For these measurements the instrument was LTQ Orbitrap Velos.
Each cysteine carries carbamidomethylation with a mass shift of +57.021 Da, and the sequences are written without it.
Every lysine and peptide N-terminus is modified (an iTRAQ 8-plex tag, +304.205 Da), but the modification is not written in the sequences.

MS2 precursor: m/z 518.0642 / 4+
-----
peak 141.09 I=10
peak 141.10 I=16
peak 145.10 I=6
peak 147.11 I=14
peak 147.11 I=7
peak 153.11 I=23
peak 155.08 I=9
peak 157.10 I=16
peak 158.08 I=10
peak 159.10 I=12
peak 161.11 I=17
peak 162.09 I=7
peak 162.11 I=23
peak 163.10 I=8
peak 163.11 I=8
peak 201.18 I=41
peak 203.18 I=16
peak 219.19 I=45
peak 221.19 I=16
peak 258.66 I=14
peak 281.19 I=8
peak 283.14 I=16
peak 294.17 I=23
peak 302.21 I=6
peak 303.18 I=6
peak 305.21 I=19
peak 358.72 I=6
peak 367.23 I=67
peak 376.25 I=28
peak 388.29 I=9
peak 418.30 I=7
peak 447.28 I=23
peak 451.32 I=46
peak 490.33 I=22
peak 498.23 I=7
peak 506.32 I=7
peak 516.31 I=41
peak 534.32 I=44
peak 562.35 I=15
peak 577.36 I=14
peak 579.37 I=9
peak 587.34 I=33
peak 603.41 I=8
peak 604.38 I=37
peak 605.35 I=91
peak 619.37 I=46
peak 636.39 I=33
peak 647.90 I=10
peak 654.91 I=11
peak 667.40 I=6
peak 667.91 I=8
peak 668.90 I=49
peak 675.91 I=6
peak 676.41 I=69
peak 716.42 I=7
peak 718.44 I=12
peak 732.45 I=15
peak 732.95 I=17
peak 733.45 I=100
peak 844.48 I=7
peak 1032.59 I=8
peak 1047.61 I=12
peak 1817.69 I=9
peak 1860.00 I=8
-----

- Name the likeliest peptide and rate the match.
  AASAIGKEPGQK 0.99

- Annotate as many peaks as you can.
  * 733.45 = y4
* 605.35 = b4
* 676.41 = y7++
* 367.23 = y4++
* 668.90 = b8++
* 619.37 = y3-NH3
* 451.32 = y1
* 534.32 = b3
* 516.31 = b3-H2O
* 604.38 = b7++
* 587.34 = b4-H2O
* 636.39 = y3
* 376.25 = b1
* 447.28 = b2
* 490.33 = int(GK)
* 305.21 = cleaved tag
* 732.95 = y8++
* 283.14 = int(PGQ)
* 732.45 = int(IGKE)
* 562.35 = y2-NH3
* 577.36 = a4
* 718.44 = b5
* 647.90 = y6++
* 579.37 = y2
* 155.08 = int(PG)
* 603.41 = int(IGK)
* 506.32 = a3
* 716.42 = y4-NH3
* 844.48 = y5-H2O
* 358.72 = y4-NH3++

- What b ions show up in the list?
  b1, b2, b3, b4, b5, b7 and b8.